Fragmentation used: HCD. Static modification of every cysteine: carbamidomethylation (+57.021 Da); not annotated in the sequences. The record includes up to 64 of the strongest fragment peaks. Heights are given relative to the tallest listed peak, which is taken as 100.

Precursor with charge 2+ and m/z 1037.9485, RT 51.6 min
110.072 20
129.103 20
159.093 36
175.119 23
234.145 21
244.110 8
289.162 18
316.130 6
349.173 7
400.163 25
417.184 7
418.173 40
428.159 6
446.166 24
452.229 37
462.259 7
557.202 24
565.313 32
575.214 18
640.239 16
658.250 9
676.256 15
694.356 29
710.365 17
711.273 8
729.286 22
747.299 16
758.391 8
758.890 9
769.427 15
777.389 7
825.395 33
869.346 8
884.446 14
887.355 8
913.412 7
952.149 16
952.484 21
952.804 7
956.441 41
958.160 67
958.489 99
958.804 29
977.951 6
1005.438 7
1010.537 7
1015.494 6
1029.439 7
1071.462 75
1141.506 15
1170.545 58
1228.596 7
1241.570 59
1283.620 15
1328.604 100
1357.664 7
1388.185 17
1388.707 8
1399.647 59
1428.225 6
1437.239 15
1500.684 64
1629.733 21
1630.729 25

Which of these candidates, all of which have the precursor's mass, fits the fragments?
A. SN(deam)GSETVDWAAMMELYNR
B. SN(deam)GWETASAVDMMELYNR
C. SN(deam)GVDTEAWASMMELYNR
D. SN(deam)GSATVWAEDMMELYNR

SN(deam)GWETASAVDMMELYNR, candidate B. The counts of b and y ions that match are 7 for A, 18 for B, 8 for C and 8 for D.

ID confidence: high, 99%
What each peak is: 175.119 [y1]; 289.162 [y2]; 452.229 [y3]; 565.313 [y4]; 694.356 [y5]; 825.395 [y6]; 956.441 [y7]; 1071.462 [y8]; 1170.545 [y9]; 1241.570 [y10]; 1328.604 [y11]; 1399.647 [y12]; 1500.684 [y13]; 1629.733 [y14]; 446.166 [b4]; 575.214 [b5]; 676.256 [b6]; 747.299 [b7]; 428.159 [b4-H2O]; 557.202 [b5-H2O]; 658.250 [b6-H2O]; 729.286 [b7-H2O]; 887.355 [b9-H2O]; 418.173 [a4]; 1029.439 [precursor-NH3++]; 244.110 [int GW]; 316.130 [int WE]; 417.184 [int AVDM]; 159.093 [imm(W)]; 1630.729 [y14 isotope]